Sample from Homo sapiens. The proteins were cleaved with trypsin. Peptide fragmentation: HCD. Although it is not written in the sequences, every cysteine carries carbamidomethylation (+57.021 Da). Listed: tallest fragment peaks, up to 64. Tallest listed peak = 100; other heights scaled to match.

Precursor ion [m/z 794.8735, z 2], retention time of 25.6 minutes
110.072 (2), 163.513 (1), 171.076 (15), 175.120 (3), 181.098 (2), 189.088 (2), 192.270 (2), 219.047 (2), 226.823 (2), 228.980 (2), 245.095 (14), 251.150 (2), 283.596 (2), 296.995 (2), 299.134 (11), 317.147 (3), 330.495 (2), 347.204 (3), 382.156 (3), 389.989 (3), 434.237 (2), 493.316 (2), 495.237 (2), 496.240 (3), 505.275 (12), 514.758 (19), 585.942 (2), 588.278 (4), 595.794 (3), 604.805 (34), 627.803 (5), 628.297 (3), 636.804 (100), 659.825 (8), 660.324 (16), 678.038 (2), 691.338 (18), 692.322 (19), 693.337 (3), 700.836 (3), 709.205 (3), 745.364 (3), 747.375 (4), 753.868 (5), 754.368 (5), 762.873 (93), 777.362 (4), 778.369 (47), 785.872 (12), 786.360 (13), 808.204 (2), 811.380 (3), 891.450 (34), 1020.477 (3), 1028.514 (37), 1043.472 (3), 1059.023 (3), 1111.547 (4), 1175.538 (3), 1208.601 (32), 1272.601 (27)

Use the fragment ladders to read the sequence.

Converting the precursor at m/z 794.8735 (2+) to neutral mass gives 1587.732 Da.

y fragments, read from the C-terminus, starting with one water and one proton (19.018):
y1 175.120: +156.102 = R
y3 347.204: +172.084 = a gap, perhaps A + T
y4 434.237: +87.033 = S
y5 505.275: +71.038 = A
y? 691.338: +186.063 = a gap, perhaps W, or A + D, or E + G
y? 778.369: +87.031 = S
y? 891.450: +113.081 = L/I
y? 1028.514: +137.064 = H
y? 1175.538: +147.024 = M(+15.99)
y? 1272.601: +97.063 = P
From the last y ion to the whole peptide (MH+): 316.14 = a gap, perhaps C(+57.02) + R

b series read N-terminus first; origin at a proton (1.007):
b2 189.088: +188.081 = a gap, perhaps G + M, or S + T
b3 317.147: +128.059 = Q
b? 811.380: +494.233 = a gap, not read here

Combined: <gap 188.081>QPM[+15.9949]HLS<gap 186.063>AS<gap 172.084>R. These steps give only the mass of each gap. L = Leu or Ile.

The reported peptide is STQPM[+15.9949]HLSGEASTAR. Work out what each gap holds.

Gap 188.081 -> ST (188.080)
Gap 186.063 -> GE (186.064)
Gap 172.084 -> TA (172.085)
Total: 1587.731 Da calculated, 1587.732 Da from the precursor.

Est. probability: 99%
Peak identities: 110.072 imm. H, 171.076 b2-H2O, 175.120 y1, 189.088 b2, 245.095 int. PM[+15.9949], 251.150 int. HL, 299.134 b3-H2O, 317.147 b3, 347.204 y3, 382.156 int. PM[+15.9949]H, 434.237 y4, 495.237 int. PM[+15.9949]HL, 505.275 y5, 514.758 y10++, 588.278 y11++, 604.805 y12-CH4SO++, 627.803 y12-H2O++, 628.297 y12-NH3++, 636.804 y12++, 691.338 y7, 692.322 y13-NH3++, 700.836 y13++, 747.375 b7-CH4SO, 762.873 precursor-CH4SO++, 778.369 y8, 785.872 precursor-H2O++, 786.360 precursor-NH3++, 811.380 b7, 891.450 y9, 1020.477 b10-CH4SO, 1028.514 y10, 1111.547 y11-CH4SO, 1175.538 y11, 1208.601 y12-CH4SO, 1272.601 y12